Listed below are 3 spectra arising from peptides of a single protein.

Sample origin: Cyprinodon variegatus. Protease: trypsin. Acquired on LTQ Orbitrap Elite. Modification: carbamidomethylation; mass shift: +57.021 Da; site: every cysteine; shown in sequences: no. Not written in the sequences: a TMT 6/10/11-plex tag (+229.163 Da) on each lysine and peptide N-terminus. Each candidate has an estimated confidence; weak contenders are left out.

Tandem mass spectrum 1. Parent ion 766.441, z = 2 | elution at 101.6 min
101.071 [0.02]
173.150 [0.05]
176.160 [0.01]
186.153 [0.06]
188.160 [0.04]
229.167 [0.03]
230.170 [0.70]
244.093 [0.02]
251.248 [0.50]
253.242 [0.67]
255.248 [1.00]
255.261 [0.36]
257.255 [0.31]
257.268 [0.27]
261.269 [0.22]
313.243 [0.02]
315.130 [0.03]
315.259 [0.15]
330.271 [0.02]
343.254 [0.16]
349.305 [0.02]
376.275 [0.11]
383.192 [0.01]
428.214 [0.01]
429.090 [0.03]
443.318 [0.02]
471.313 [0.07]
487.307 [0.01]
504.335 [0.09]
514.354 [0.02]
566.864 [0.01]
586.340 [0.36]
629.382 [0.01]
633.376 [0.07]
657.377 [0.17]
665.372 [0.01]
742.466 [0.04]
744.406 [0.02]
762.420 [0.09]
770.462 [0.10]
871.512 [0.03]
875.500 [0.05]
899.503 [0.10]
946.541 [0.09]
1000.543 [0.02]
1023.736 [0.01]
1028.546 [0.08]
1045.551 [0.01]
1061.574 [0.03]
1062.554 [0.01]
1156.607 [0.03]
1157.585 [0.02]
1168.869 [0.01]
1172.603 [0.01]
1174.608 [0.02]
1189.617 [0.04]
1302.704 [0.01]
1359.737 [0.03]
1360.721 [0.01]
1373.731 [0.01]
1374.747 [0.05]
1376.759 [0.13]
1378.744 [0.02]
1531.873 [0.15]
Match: LQDALEEQK (confident)
Fragment matches: 101.071 (immonium Q) | 230.170 (tag ion) | 315.130 (int QDA) | 315.259 (a1) | 343.254 (b1) | 376.275 (y1) | 428.214 (int QDAL) | 443.318 (a2) | 471.313 (b2) | 487.307 (y2-NH3) | 504.335 (y2) | 586.340 (b3) | 629.382 (a4) | 633.376 (y3) | 657.377 (b4) | 742.466 (a5) | 744.406 (y4-H2O) | 762.420 (y4) | 770.462 (b5) | 871.512 (a6) | 875.500 (y5) | 899.503 (b6) | 946.541 (y6) | 1028.546 (b7) | 1061.574 (y7) | 1156.607 (b8) | 1172.603 (y8-NH3) | 1189.617 (y8) | 1531.873 (precursor)

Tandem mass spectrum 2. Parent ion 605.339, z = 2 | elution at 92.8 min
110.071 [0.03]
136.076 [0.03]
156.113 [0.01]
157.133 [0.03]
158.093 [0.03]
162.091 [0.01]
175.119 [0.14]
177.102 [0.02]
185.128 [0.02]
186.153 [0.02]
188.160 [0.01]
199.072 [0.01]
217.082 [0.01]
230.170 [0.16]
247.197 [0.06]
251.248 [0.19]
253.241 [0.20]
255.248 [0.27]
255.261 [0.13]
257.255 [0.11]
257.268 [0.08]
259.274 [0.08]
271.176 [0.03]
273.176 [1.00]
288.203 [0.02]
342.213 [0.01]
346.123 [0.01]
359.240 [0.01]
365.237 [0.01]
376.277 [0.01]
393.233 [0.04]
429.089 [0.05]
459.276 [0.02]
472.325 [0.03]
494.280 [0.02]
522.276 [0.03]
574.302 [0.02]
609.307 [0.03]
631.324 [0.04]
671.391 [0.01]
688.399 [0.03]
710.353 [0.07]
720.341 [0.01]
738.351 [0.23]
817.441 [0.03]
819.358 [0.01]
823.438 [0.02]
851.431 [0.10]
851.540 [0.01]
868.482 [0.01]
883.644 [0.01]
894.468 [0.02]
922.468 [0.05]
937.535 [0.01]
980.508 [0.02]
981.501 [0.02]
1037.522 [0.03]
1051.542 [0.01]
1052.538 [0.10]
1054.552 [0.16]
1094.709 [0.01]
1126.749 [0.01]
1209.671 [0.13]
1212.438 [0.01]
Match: YESELAIR (confident)
Fragment matches: 136.076 (immonium Y) | 158.093 (y1-NH3) | 175.119 (y1) | 230.170 (tag ion) | 271.176 (y2-NH3) | 288.203 (y2) | 342.213 (y3-NH3) | 346.123 (int ESE) | 359.240 (y3) | 365.237 (a1) | 393.233 (b1) | 472.325 (y4) | 494.280 (a2) | 522.276 (b2) | 609.307 (b3) | 688.399 (y6) | 710.353 (a4) | 720.341 (b4-H2O) | 738.351 (b4) | 817.441 (y7) | 823.438 (a5) | 851.431 (b5) | 922.468 (b6) | 1209.671 (precursor)

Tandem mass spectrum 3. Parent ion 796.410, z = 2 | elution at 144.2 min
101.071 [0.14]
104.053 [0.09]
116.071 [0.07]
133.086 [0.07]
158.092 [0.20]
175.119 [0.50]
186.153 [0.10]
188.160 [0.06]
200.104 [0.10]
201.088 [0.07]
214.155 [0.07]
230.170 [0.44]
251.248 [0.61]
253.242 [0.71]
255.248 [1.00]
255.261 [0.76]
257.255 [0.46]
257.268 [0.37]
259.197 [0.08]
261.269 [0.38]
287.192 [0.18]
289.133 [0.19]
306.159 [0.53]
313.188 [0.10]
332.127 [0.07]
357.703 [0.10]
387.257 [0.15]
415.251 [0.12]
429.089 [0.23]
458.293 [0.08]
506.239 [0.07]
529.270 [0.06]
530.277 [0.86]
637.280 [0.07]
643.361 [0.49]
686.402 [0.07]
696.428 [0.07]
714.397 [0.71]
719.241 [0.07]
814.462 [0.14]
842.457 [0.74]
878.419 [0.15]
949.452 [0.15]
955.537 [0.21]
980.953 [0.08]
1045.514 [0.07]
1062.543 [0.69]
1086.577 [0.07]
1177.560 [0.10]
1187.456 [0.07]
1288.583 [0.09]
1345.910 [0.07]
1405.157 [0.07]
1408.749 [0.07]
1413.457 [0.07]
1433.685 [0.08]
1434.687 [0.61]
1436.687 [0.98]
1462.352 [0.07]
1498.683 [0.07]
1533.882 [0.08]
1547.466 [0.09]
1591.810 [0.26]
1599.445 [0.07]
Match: GQDLAQIMAEMR (confident)
Fragment matches: 101.071 (immonium Q) | 104.053 (immonium M) | 158.092 (y1-NH3) | 175.119 (y1) | 200.104 (int AQ) | 201.088 (int AE) | 230.170 (tag ion) | 259.197 (a1) | 287.192 (b1) | 289.133 (y2-NH3) | 306.159 (y2) | 313.188 (int LAQ) | 332.127 (int MAE) | 387.257 (a2) | 415.251 (b2) | 506.239 (y4) | 530.277 (b3) | 637.280 (y5) | 643.361 (b4) | 686.402 (a5) | 714.397 (b5) | 814.462 (a6) | 842.457 (b6) | 878.419 (y7) | 949.452 (y8) | 955.537 (b7) | 1045.514 (y9-NH3) | 1062.543 (y9) | 1086.577 (b8) | 1177.560 (y10) | 1591.810 (precursor)

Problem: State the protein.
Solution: Keratin 18a, tandem duplicate 1 (A0A3Q2DAG1).

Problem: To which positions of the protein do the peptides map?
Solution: YESELAIR (174-181), GQDLAQIMAEMR (248-259), LQDALEEQK (397-405).

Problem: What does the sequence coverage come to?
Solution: 29 of 434 residues (7%).